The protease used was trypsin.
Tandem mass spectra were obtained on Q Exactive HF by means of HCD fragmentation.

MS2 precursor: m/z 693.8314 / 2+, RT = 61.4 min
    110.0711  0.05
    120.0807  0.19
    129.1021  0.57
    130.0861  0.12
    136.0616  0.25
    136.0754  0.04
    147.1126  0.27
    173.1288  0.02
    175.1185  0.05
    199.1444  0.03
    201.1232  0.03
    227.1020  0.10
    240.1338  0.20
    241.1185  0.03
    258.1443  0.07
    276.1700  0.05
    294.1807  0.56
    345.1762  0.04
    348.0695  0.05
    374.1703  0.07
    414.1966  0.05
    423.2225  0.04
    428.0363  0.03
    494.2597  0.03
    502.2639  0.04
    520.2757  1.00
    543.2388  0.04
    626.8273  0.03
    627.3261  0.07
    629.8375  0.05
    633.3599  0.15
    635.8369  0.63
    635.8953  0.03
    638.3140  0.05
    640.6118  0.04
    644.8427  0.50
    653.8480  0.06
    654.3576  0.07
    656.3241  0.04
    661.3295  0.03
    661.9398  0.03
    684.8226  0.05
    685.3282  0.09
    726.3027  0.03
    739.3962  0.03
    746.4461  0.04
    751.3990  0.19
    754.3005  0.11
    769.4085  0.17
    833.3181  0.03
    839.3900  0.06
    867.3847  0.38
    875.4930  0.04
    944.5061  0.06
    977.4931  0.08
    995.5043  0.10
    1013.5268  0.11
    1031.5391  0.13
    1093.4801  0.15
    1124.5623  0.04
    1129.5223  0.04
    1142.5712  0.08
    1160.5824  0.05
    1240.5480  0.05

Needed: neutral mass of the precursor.
Neutral mass = 2 × (m/z − 1.00728) = 1385.648 Da.

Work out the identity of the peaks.
Imm-F (120.0807); y1-H2O (129.1021); y1-NH3 (130.0861); y1 (147.1126); int. PE (227.1020); b2-H2O (240.1338); b2-NH3 (241.1185); b2 (258.1443); y2-H2O (276.1700); y2 (294.1807); b3 (345.1762); int. PEF (374.1703); b4-H3PO4 (414.1966); y3 (423.2225); y4-H2O (502.2639); y4 (520.2757); b5-H3PO4 (543.2388); y5 (633.3599); prec-H3PO4^2+ (644.8427); b6-H3PO4 (656.3241); prec-H2O^2+ (684.8226); a6 (726.3027); y6 (746.4461); b6 (754.3005); b7-H3PO4 (769.4085); a7 (839.3900); b7 (867.3847); y7 (875.4930); y8-H3PO4 (944.5061); b9-H3PO4 (995.5043); y9-H3PO4 (1031.5391); b9 (1093.4801); y9 (1129.5223); b10-H3PO4 (1142.5712); y10-H3PO4 (1160.5824); b10 (1240.5480)

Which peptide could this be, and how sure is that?
KESS(ph)EIIPEFK
Match confidence: near certain
Close rivals: none in contention

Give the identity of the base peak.
Ion y4 is the peak at m/z 520.2757: the last 4 residues (PEFK), charge 1+.